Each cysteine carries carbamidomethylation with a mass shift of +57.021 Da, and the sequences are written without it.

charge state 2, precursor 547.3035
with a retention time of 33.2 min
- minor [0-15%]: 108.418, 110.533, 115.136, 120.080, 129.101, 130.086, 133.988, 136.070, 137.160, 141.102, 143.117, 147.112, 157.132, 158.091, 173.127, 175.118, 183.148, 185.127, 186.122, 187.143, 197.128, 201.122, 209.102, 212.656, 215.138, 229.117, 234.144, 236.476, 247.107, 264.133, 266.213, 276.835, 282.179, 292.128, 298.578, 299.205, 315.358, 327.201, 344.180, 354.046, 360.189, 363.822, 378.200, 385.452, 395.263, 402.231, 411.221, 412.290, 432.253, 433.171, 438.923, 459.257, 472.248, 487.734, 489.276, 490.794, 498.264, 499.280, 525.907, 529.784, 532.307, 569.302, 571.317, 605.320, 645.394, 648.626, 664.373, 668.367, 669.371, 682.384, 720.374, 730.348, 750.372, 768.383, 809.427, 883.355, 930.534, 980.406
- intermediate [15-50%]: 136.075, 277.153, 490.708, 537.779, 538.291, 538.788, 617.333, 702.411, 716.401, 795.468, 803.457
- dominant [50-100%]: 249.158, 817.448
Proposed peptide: YLTVQNTVR (confident, 99%)
Chemical formula: C48H80N14O15
Bonds covered: 6 of 8
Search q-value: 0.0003
Species: Homo sapiens
Precursor neutral mass: 1092.592 Da
Stretches of unproven order: N6-V8
Matched peaks:
  136.075 Y immonium
  158.091 y1-NH3
  173.127 int TV-CO
  175.118 y1
  187.143 int LT-CO
  197.128 int LT-H2O
  201.122 int TV
  215.138 int LT
  249.158 a2
  277.153 b2
  360.189 b3-H2O
  378.200 b3
  459.257 b4-H2O
  472.248 y4-NH3
  489.276 y4
  538.291 p-H2O++
  538.788 p-NH3++
  605.320 b5
  617.333 y5
  716.401 y6
  817.448 y7
  930.534 y8

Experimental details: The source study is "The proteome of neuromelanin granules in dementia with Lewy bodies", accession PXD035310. Organism(s): Homo sapiens. Proteins were proteolysed with trypsin. Mass spectrometer: Orbitrap Fusion Lumos. Fragmentation method: HCD.